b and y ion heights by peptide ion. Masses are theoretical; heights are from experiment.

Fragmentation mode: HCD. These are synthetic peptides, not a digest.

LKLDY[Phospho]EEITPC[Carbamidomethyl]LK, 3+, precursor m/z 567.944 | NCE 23
147.113	3	y1
242.186	6	b2
259.144	10	y4^2
309.668	18	y5^2
366.210	3	y6^2
420.228	3	y3
421.688	10	b6^2
470.297	4	b4
486.210	20	b7^2
517.280	100	y4
542.752	4	b8^2
593.276	29	b9^2
618.328	80	y5
713.327	7	b5
721.817	3	b11^2
731.412	32	y6
842.370	18	b6
860.455	3	y7
971.412	71	b7
1084.496	17	b8

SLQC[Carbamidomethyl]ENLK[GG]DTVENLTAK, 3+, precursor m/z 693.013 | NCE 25
147.113	6	y1
201.123	54	b2
218.150	10	y2
319.198	11	y3
329.182	23	b3
387.721	5	y7^2
432.282	5	y4
438.245	6	y8^2
489.213	6	b4
544.264	15	b8^2
546.325	17	y5
601.777	13	b9^2
616.828	40	y10^2
618.255	4	b5
652.301	15	b10^2
673.370	13	y11^2
675.367	70	y6
701.835	4	b11^2
730.391	16	y12^2
732.298	8	b6
774.436	36	y7
794.912	15	y13^2
845.382	21	b7
874.928	95	y14^2
930.444	94	b15^2
938.957	100	y15^2
990.510	83	y9
1087.520	6	b8
1202.547	4	b9
1232.648	7	y10

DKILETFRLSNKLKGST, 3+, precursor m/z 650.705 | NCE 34
120.066	30	y1
207.098	4	y2
244.129	100	b2
357.213	68	b3
392.214	54	y4
470.297	8	b4
505.298	11	y5
599.340	4	b5
625.864	4	y11^2
676.388	20	y12^2
740.910	38	y13^2
747.436	8	y7
779.951	8	b13^2
797.452	93	y14^2
853.994	47	y15^2

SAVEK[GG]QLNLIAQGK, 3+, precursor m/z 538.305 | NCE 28
147.113	3	y1
159.076	53	b2
204.134	24	y2
258.145	19	b3
258.661	5	y5^2
315.166	8	b5^2
315.203	3	y6^2
332.193	18	y3
379.196	3	b6^2
387.187	8	b4
403.230	100	y4
428.766	1	y8^2
435.738	2	b7^2
492.759	5	b8^2
516.314	99	y5
549.301	8	b9^2
605.843	7	b10^2
613.864	38	y10^2
629.398	52	y6
641.362	2	b11^2
678.386	25	y11^2
727.920	57	y12^2
743.441	62	y7
757.384	23	b6
763.438	4	y13^2
856.525	20	y8
870.468	8	b7
1097.595	7	b9
1226.722	2	y10

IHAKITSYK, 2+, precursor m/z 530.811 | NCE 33
147.113	39	y1
251.150	52	b2
310.176	16	y2
322.187	11	b3
376.227	4	b7^2
397.208	25	y3
450.282	3	b4
474.269	100	y8^2
498.256	15	y4
563.366	4	b5
611.340	11	y5
739.435	20	y6
810.472	81	y7
914.509	6	b8
947.531	6	y8

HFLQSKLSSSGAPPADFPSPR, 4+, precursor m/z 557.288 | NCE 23
228.632	24	y4^2
272.172	2	y2
285.135	5	b2
302.166	9	y5^2
359.204	5	y3
398.219	2	b3
415.219	2	b12^3
443.725	5	y8^2
447.570	25	b13^3
456.257	74	y4
479.921	6	b14^3
492.251	100	y9^2
503.600	4	b15^3
526.277	8	b4
586.807	11	b11^2
603.325	14	y5
613.309	26	b5
622.325	85	b12^2
670.852	8	b13^2
718.352	21	y6
741.404	3	b6
754.896	8	b15^2
789.389	9	y7
812.410	66	b16^2
885.944	9	b17^2
886.442	40	y8
983.495	4	y9
1243.643	4	b12

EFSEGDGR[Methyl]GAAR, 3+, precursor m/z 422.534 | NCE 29
175.119	5	y1
277.118	2	b2
301.180	52	y6^2
358.694	5	y7^2
374.215	4	y4
387.204	72	y8^2
451.726	33	y9^2
495.242	100	y10^2
568.776	6	y11^2

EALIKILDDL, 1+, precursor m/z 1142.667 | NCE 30
201.087	27	b2
314.171	100	b3
427.255	42	b4
555.350	11	b5
668.434	87	b6
716.419	42	y6
781.518	30	b7
896.545	12	b8
1011.572	8	b9

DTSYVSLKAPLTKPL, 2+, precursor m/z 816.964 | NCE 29
217.082	4	b2
229.155	100	y2
304.114	8	b3
357.250	9	y3
458.297	2	y4
467.177	10	b4
534.345	2	y10^2
566.246	6	b5
583.879	2	y11^2
653.278	4	b6
665.411	2	y12^2
668.434	9	y6
708.927	3	y13^2
739.471	5	y7
751.417	9	b14^2
759.451	3	y14^2
766.362	3	b7
867.566	6	y8
894.457	2	b8
965.494	24	b9
980.650	2	y9
1062.547	2	b10
1067.682	13	y10
1166.751	6	y11
1175.631	5	b11
1276.678	7	b12
1404.773	16	b13